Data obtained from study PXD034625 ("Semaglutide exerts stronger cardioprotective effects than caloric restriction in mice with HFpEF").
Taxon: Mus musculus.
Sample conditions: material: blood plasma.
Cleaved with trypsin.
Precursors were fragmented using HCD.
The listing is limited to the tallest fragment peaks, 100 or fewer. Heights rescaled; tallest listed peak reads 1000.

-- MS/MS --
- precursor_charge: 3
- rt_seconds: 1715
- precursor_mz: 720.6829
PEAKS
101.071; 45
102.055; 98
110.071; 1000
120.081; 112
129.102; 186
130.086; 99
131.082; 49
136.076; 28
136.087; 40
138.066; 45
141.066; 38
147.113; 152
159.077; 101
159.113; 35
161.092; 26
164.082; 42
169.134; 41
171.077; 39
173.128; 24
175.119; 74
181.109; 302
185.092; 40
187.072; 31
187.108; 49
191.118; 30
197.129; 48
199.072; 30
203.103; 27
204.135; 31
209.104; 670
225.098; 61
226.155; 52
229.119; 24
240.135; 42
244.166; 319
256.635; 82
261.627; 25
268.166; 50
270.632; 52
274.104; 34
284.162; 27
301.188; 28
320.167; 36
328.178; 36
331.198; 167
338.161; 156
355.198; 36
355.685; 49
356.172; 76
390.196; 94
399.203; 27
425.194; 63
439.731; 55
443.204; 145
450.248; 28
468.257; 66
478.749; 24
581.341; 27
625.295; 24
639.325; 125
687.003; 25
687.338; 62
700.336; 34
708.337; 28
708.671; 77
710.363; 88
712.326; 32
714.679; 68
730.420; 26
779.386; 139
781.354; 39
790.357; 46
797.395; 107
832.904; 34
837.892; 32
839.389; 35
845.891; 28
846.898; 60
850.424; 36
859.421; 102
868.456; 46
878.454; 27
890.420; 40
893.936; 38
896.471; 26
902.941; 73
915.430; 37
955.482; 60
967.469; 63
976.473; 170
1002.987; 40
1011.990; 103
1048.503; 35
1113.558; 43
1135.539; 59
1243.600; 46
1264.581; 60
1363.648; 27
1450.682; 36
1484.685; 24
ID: HAFSPVASVESASGETLHSPK with a sodium ion in place of a proton (+21.982 Da); the site is not settled
Reliability: high, 90%
Observed mass: 2159.027 Da
Matched peaks: imm. E = 102.055, imm. H = 110.071, imm. F = 120.081, y1-H2O = 129.102, y1-NH3 = 130.086, internal-AS-CO = 131.082, internal-AS-H2O = 141.066, y1 = 147.113, internal-AS = 159.077, internal-SV-CO = 159.113, internal-PV-CO = 169.134, a2 = 181.109, internal-SP = 185.092, internal-GE = 187.072, internal-SV = 187.108, internal-PV = 197.129, b2 = 209.104, internal-HS = 225.098, y2-H2O = 226.155, y2 = 244.166, b5-H2O(2+) = 261.627, internal-PVA = 268.166, b5(2+) = 270.632, internal-SGE = 274.104, internal-SPV = 284.162, b6(2+) = 320.167, a3 = 328.178, y3 = 331.198, b3-H2O = 338.161, internal-SPVA = 355.198, b7(2+) = 355.685, b3 = 356.172, b8-H2O(2+) = 390.196, b8(2+) = 399.203, b4-H2O = 425.194, b9-H2O(2+) = 439.731, b4 = 443.204, y4-H2O = 450.248, y4 = 468.257, y5 = 581.341, b6 = 639.325, b7 = 710.363, prec-H2O(3+) = 714.679, b8-H2O = 779.386, b16-H2O(2+) = 781.354, b16(2+) = 790.357, b8 = 797.395, b17-H2O(2+) = 837.892, b17(2+) = 846.898, y17-H2O(2+) = 850.424, y17(2+) = 859.421, y8 = 868.456, b9-H2O = 878.454, y18-H2O(2+) = 893.936, b9 = 896.471, y18(2+) = 902.941, b18(2+) = 915.430, y9 = 955.482, y19-H2O(2+) = 967.469, y19(2+) = 976.473, y20-H2O(2+) = 1002.987, y20(2+) = 1011.990, y11 = 1113.558, y12 = 1264.581, y13 = 1363.648, y14 = 1450.682